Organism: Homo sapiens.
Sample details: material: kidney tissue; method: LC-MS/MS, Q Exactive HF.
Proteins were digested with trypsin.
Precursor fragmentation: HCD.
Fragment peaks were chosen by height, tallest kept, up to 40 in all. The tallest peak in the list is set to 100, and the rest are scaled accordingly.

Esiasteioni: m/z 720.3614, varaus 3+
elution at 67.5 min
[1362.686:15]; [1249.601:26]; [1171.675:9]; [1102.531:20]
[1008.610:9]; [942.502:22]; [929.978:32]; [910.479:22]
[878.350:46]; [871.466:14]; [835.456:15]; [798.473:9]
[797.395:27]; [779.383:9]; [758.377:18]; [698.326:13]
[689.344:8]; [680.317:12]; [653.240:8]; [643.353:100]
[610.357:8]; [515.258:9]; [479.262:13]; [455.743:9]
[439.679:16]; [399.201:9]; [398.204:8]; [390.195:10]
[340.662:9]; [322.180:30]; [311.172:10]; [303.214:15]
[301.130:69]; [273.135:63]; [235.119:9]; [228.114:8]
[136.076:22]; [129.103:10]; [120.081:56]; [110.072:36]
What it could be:
#1 HYPVNSVIFC(cam)ALDPQDRK, confident
PTMs: carbamidomethylation on C10 | Molecular formula: C96H147N27O28S | Calculated monoisotopic mass: 2158.0630 Da | Explained intensity: 81% | Cleavages seen: 10 of 17 | Species: Homo sapiens | Order taken from the database: H1-Y2, P3-S6, P14-D16, R17-K18
Fragment assignments:
303.214  y2+
643.353  y5+
322.180  y5++
758.377  y6+
871.466  y7+
942.502  y8+
1102.531  y9+
1249.601  y10+
1362.686  y11+
929.978  y16++
301.130  b2+
698.326  b6+
797.395  b7+
399.201  b7++
910.479  b8+
455.743  b8++
129.103  y1-H2O+
680.317  b6-H2O+
340.662  b6-H2O++
779.383  b7-H2O+
390.195  b7-H2O++
273.135  a2+
311.172  int(PVN)
398.204  int(PVNS)
610.357  int(PVNSVI)
110.072  immonium H
120.081  immonium F
136.076  immonium Y